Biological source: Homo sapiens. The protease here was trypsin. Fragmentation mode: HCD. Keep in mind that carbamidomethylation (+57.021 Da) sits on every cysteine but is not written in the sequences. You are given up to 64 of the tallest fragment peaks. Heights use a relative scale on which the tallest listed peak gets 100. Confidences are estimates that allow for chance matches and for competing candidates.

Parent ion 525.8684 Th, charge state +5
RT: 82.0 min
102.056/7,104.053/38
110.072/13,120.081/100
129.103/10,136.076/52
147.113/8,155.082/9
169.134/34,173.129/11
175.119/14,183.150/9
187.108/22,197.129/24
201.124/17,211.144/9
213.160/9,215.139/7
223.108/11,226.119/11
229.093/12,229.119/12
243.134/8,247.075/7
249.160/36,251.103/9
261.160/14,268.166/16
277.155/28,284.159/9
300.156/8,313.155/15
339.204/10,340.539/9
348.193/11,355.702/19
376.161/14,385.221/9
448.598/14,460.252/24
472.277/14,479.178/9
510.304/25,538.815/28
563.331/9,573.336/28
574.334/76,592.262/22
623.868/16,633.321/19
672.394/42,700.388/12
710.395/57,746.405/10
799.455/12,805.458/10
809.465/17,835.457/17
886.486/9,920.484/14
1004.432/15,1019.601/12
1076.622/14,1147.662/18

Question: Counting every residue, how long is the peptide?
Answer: Its length is 24 residues.

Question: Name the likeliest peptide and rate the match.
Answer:
  IYAEDPSNNFMPVAGPLVHLSTPR - firm, 99%

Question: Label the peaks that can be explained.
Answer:
m/z 102.056: imm(E)
m/z 104.053: imm(M)
m/z 110.072: imm(H)
m/z 120.081: imm(F)
m/z 136.076: imm(Y)
m/z 155.082: int GP
m/z 169.134: int PV-CO
m/z 173.129: int LS-CO
m/z 175.119: y(1)
m/z 183.150: int PL-CO
m/z 197.129: int PV
m/z 201.124: int LS
m/z 211.144: int PL
m/z 213.160: int LV
m/z 226.119: int AGP
m/z 229.093: int NN
m/z 249.160: a(2)
m/z 268.166: int PVA
m/z 277.155: b(2)
m/z 339.204: int AGPL
m/z 340.539: y(9)+++
m/z 348.193: b(3)
m/z 355.702: y(6)++
m/z 376.161: int NNF
m/z 448.598: y(13)+++
m/z 460.252: y(4)
m/z 479.178: int YAED
m/z 510.304: y(9)++
m/z 538.815: y(10)++
m/z 573.336: y(5)
m/z 574.334: y(11)++
m/z 592.262: b(5)
m/z 623.868: y(12)++
m/z 672.394: y(13)++
m/z 710.395: y(6)
m/z 809.465: y(7)
m/z 1004.432: b(9)
m/z 1019.601: y(9)
m/z 1076.622: y(10)
m/z 1147.662: y(11)